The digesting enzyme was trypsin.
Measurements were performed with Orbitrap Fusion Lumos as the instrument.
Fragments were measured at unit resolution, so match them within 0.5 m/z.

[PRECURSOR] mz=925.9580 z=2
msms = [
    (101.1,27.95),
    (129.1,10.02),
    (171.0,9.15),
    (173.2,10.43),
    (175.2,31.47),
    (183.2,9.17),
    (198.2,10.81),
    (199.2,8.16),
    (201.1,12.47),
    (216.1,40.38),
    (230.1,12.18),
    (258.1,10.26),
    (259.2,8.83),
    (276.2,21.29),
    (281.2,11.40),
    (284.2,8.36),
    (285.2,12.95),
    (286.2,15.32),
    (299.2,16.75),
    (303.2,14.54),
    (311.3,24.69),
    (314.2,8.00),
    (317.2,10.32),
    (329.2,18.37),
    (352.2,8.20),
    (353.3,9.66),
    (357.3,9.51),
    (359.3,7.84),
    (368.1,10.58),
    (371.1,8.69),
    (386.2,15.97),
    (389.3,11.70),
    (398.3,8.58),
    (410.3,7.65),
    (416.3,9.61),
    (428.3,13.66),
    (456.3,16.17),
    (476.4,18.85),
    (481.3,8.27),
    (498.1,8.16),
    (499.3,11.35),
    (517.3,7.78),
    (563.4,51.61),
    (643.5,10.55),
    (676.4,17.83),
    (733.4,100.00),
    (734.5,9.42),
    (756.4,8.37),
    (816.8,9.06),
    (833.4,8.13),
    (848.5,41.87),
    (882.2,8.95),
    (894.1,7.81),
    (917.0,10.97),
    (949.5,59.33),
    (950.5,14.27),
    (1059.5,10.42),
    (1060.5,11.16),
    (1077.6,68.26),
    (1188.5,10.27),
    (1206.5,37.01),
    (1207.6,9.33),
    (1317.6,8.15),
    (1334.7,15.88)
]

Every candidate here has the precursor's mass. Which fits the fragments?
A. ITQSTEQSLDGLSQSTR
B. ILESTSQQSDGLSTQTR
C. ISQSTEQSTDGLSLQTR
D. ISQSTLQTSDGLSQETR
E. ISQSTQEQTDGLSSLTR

Answer: E
The b and y ions that match come to 2 for A, 2 for B, 8 for C, 8 for D and 16 for E.

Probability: 0.99
Annotation: a2+ 173.2 | y1+ 175.2 | b2-H2O+ 183.2 | b2+ 201.1 | y2-H2O+ 258.1 | y2+ 276.2 | b3-H2O+ 311.3 | b3+ 329.2 | y3+ 389.3 | b4-H2O+ 398.3 | y4+ 476.4 | b5-H2O+ 499.3 | b5+ 517.3 | y5+ 563.4 | y6+ 676.4 | y7+ 733.4 | y7+ iso1 734.5 | b7-H2O+ 756.4 | y8+ 848.5 | precursor-H2O++ 917.0 | y9+ 949.5 | y9+ iso1 950.5 | y10-H2O+ 1059.5 | y10+ 1077.6 | y11+ 1206.5 | y11+ iso1 1207.6 | y12+ 1334.7